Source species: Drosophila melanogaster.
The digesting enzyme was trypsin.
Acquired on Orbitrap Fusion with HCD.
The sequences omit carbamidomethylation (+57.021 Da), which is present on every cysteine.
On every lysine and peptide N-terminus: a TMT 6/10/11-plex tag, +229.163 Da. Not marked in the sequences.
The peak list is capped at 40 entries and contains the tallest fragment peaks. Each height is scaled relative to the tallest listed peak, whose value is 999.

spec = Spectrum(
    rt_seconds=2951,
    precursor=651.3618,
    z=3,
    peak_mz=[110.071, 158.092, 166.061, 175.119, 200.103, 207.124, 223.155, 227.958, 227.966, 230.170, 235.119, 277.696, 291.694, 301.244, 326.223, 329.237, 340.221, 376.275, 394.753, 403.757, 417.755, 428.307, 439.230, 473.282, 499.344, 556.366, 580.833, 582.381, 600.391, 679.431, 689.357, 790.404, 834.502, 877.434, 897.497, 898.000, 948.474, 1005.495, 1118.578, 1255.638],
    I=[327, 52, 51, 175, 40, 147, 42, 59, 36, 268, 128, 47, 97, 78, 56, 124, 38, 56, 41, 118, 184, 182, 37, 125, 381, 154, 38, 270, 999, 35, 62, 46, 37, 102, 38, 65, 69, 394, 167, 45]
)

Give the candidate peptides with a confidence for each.
VVATPHLGASTSEAQVR [secure, 99%]

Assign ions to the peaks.
110.071 (immonium H); 158.092 (y1-NH3+); 175.119 (y1+); 200.103 (AQ internal); 207.124 (PH-CO internal); 230.170 (tag ion); 235.119 (PH internal); 301.244 (a1+); 329.237 (b1+); 417.755 (b6++); 428.307 (b2+); 473.282 (y4+); 499.344 (b3+); 582.381 (b4-H2O+); 600.391 (b4+); 679.431 (b5-H2O+); 689.357 (y6+); 790.404 (y7+); 834.502 (b6+); 877.434 (y8+); 948.474 (y9+); 1005.495 (y10+); 1118.578 (y11+); 1255.638 (y12+)